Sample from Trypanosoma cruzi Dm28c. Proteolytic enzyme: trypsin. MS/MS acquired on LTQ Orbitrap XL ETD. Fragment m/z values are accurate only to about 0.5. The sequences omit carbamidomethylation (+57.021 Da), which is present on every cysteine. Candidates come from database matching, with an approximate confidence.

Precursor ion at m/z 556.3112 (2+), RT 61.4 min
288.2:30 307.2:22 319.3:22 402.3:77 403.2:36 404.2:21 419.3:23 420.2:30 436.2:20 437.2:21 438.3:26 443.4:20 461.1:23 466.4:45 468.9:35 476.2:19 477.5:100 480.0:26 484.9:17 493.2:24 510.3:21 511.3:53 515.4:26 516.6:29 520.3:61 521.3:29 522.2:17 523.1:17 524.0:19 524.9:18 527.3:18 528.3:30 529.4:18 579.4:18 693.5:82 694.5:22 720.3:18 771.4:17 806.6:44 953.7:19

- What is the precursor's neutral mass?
  From (m/z − 1.00728) × 2 we get 1110.608 Da.

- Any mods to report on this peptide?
  No modification to report.

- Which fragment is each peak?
  y3 +ATK	319.3
y4 +F	466.4
y5 +L	579.4
y6 +N	693.5
y7 +L	806.6
y8 +F	953.7
y8²⁺	477.5
b4	419.3
b3-H2O	288.2
b5-H2O	515.4
y6 iso1	694.5

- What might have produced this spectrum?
  ASFLNLFATK - near certain, 99%

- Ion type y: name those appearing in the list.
  y3, y4, y5, y6, y7 and y8.

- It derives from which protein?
  sterol 22-desaturase (TCDM_02065, V5BSB7), residues 141 to 150.